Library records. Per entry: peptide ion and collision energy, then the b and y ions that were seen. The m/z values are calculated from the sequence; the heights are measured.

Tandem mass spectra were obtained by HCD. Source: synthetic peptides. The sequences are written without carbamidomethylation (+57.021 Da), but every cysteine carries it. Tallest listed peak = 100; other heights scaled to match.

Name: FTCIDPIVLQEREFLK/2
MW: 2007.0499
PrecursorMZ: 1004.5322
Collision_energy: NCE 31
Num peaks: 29
147.113 7 y1
249.123 9 b2
260.197 7 y2
407.265 4 y3
409.154 36 b3
522.238 8 b4
536.308 1 y4
637.265 32 b5
686.403 63 y11^2
692.409 11 y5
734.318 2 b6
743.917 11 y12^2
800.459 4 y13^2
821.452 10 y6
847.402 5 b7
880.474 25 y14^2
930.998 10 y15^2
931.479 11 b15^2
946.470 7 b8
949.510 17 y7
1059.554 1 b9
1062.594 36 y8
1161.663 25 y9
1274.747 5 y10
1371.799 100 y11
1486.826 33 y12
1599.911 8 y13
1601.799 1 b13
1759.941 1 y14

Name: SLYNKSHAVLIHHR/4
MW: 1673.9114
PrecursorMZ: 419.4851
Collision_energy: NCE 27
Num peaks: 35
156.593 2 y2^2
175.119 12 y1
201.123 15 b2
225.122 11 y3^2
281.664 5 y4^2
312.178 15 y2
328.195 1 y8^3
338.206 5 y5^2
357.205 1 y9^3
364.187 1 b3
387.740 5 y6^2
399.904 5 y10^3
415.711 1 b7^2
423.259 8 y7^2
437.918 23 y11^3
449.237 28 y3
451.230 2 b8^2
455.254 1 b12^3
491.788 11 y8^2
492.272 100 y12^3
500.764 3 b9^2
529.967 7 y13^3
535.304 21 y9^2
557.306 3 b10^2
562.321 18 y4
599.352 21 y10^2
656.373 15 y11^2
675.405 20 y5
682.378 1 b12^2
693.357 1 b6
737.905 1 y12^2
774.473 8 y6
845.510 6 y7
982.569 2 y8
1069.601 1 y9

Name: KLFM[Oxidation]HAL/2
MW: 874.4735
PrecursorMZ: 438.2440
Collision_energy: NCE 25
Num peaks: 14
132.102 9 y1
203.139 25 y2
242.186 8 b2
337.178 54 b5^2
340.198 15 y3
372.697 100 b6^2
374.197 2 y6^2
389.255 2 b3
487.233 7 y4
536.290 3 b4
634.302 38 y5
673.349 36 b5
744.386 7 b6
747.386 34 y6

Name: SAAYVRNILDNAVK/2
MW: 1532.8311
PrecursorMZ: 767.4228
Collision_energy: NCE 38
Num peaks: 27
147.113 54 y1
159.076 34 b2
230.114 31 b3
246.181 30 y2
317.218 8 y3
381.698 3 b7^2
393.177 11 b4
431.261 13 y4
438.240 7 b8^2
492.245 4 b5
494.782 2 b9^2
546.288 5 y5
552.296 5 b10^2
609.317 2 b11^2
644.836 7 b12^2
648.346 11 b6
659.372 3 y6
762.389 16 b7
875.473 26 b8
886.499 4 y8
988.557 28 b9
1103.584 100 b10
1141.669 3 y10
1217.627 32 b11
1288.664 31 b12
1375.769 2 y12
1387.733 7 b13

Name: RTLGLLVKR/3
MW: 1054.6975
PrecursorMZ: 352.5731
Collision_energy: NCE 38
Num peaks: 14
175.119 67 y1
201.645 2 y3^2
258.156 14 b2
258.187 2 y4^2
303.214 37 y2
343.240 10 y6^2
371.240 10 b3
402.282 65 y3
428.262 100 b4
515.366 43 y4
541.346 36 b5
628.450 2 y5
654.430 5 b6
685.472 4 y6

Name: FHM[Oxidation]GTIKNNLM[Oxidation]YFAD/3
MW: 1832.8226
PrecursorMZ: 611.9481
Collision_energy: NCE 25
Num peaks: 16
134.045 53 y1
205.082 48 y2
285.135 23 b2
352.150 8 y3
432.170 4 b3
515.214 3 y4
530.256 9 b9^2
586.798 22 b10^2
660.315 76 b11^2
673.326 4 y11^2
701.837 9 y12^2
703.323 18 b6
741.847 100 b12^2
815.381 40 b13^2
850.900 15 b14^2
1172.588 4 b10

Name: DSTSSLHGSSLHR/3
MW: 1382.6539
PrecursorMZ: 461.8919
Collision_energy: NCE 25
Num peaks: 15
175.119 3 y1
203.066 17 b2
304.114 1 b3
312.178 2 y2
328.677 2 y6^2
397.207 15 y7^2
453.749 5 y8^2
497.265 17 y9^2
512.294 2 y4
540.781 69 y10^2
591.305 100 y11^2
599.326 2 y5
634.821 6 y12^2
656.347 14 y6
793.406 5 y7

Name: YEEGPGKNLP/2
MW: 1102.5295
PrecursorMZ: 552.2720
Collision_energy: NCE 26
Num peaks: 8
116.071 100 y1
293.113 46 b2
494.740 16 b9^2
625.367 13 y6
682.388 19 y7
811.431 28 y8
875.389 22 b8
988.473 99 b9

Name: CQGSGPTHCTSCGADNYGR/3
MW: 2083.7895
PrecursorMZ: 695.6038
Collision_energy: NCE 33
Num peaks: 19
175.119 8 y1
232.140 4 y2
289.096 30 b2
346.118 9 b3
395.204 6 y3
509.247 34 y4
624.274 14 y5
695.311 32 y6
699.270 24 y12^2
752.332 38 y7
798.320 10 y14^2
826.831 34 y15^2
870.347 20 y16^2
898.857 100 y17^2
912.363 17 y8
999.395 25 y9
1100.443 23 y10
1260.473 25 y11
1397.532 3 y12

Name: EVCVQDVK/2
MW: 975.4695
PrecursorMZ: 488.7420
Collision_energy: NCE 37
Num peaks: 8
147.113 56 y1
229.118 10 b2
246.181 100 y2
361.208 36 y3
389.149 4 b3
489.267 37 y4
588.335 44 y5
748.366 54 y6

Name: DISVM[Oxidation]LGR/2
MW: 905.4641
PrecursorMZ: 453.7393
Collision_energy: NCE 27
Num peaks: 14
175.119 4 y1
229.118 31 b2
232.140 8 y2
246.634 2 y4^2
296.168 5 y5^2
316.150 13 b3
339.684 17 y6^2
345.224 13 y3
396.226 4 y7^2
415.219 2 b4
492.260 65 y4
562.254 2 b5
591.328 22 y5
678.360 100 y6

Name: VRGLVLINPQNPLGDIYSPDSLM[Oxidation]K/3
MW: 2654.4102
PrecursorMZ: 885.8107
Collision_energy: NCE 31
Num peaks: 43
147.113 3 y1
256.177 2 b2
294.148 11 y2
319.721 2 b6^2
353.676 1 y6^2
376.263 2 b7^2
397.192 1 y7^2
407.232 3 y3
426.282 3 b4
433.285 4 b8^2
481.811 8 b9^2
494.264 13 y4
525.351 15 b5
545.840 4 b10^2
602.862 14 b11^2
609.291 2 y5
638.435 25 b6
651.388 5 b12^2
706.344 32 y6
707.930 1 b13^2
726.358 17 y13^2
736.441 1 b14^2
751.519 47 b7
783.379 3 y14^2
793.376 26 y7
793.954 4 b15^2
850.496 1 b16^2
865.562 100 b8
895.935 6 y16^2
952.957 1 y17^2
956.439 31 y8
962.615 1 b9
1069.523 7 y9
1090.673 15 b10
1184.550 6 y10
1204.716 33 b11
1241.572 22 y11
1354.656 3 y12
1414.853 1 b13
1451.709 20 y13
1565.752 4 y14
1586.901 2 b15
1693.810 1 y15